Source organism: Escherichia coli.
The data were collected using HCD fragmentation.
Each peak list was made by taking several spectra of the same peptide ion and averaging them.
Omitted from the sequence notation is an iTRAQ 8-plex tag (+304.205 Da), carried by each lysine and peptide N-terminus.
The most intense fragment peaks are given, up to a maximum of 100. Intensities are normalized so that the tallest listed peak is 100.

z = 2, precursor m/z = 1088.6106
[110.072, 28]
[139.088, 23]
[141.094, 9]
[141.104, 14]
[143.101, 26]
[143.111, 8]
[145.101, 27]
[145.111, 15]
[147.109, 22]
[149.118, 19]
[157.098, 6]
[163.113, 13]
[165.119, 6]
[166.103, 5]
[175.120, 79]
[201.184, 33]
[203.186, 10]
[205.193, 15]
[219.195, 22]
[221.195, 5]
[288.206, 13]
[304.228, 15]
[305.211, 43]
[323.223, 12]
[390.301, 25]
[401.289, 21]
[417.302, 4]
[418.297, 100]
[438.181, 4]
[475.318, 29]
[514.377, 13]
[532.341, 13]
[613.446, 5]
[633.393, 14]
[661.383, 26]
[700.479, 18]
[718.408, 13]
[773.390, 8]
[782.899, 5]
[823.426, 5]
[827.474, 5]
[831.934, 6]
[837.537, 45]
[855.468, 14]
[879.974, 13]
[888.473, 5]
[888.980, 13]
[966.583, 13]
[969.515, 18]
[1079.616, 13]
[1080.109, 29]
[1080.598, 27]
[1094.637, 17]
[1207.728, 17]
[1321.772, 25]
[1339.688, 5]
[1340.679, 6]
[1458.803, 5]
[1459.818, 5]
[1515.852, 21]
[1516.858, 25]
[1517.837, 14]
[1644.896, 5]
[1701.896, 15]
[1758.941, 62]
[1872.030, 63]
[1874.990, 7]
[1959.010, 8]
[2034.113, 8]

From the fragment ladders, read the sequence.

Precursor (2+) at m/z 1088.6106: neutral mass 2175.207 Da.

y series, read from the C-terminus, starting from water plus a proton (19.018):
y1 175.120: +156.102 = R
y2 288.206: +113.086 = L/I
y3 401.289: +113.083 = L/I
y4 514.377: +113.088 = L/I
y5 613.446: +99.069 = V
y6 700.479: +87.033 = S
y7 837.537: +137.058 = H
y8 966.583: +129.046 = E
y9 1094.637: +128.054 = Q
y10 1207.728: +113.091 = L/I
y11 1321.772: +114.044 = N
y13 1515.852: +194.080 = possibly G + H (order not shown)
y14 1644.896: +129.044 = E
y(n) 1758.941: +114.045 = maybe N, or G + G
Going from the last y ion to the whole peptide (MH+): 417.27 = L/I with the terminal +304.21

The b-ion series, read from the N-terminus, with a start of 1.007 (one proton):
b1 418.297: +417.290 = L/I with the terminal +304.21
b2 475.318: +57.021 = G
b3 532.341: +57.023 = G
b4 661.383: +129.042 = E
b5 718.408: +57.025 = G
b6 855.468: +137.060 = H
b7 969.515: +114.047 = N
b(n) 1339.688: +370.173 = residues left unassigned

Peptide: IGGEGHNLQEHSVILIR | calculated mass: 2175.207 Da. The ladders do not distinguish L from I.

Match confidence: 99%
Annotated peaks:
y1 175.120
y2 288.206
y3 401.289
y4 514.377
y5 613.446
y6 700.479
y7 837.537
y8 966.583
y9 1094.637
y10 1207.728
y11 1321.772
y12 1458.803
y13 1515.852
y14 1644.896
y15 1701.896
y16 1758.941
y16++ 879.974
b1 418.297
b2 475.318
b3 532.341
b4 661.383
b5 718.408
b6 855.468
b7 969.515
b10 1339.688
b13++ 831.934
b14++ 888.473
b12-H2O++ 773.390
b13-NH3++ 823.426
b15-NH3 1872.030
a1 390.301
a4 633.393
a6 827.474
parent-H2O++ 1079.616
parent-NH3++ 1080.109
int. EGHN 438.181
imm. H 110.072
intact tag 305.211
parent-NH3++ isotope 1080.598
b10 isotope 1340.679
y12 isotope 1459.818
y13 isotope 1516.858
y13 2nd isotope 1517.837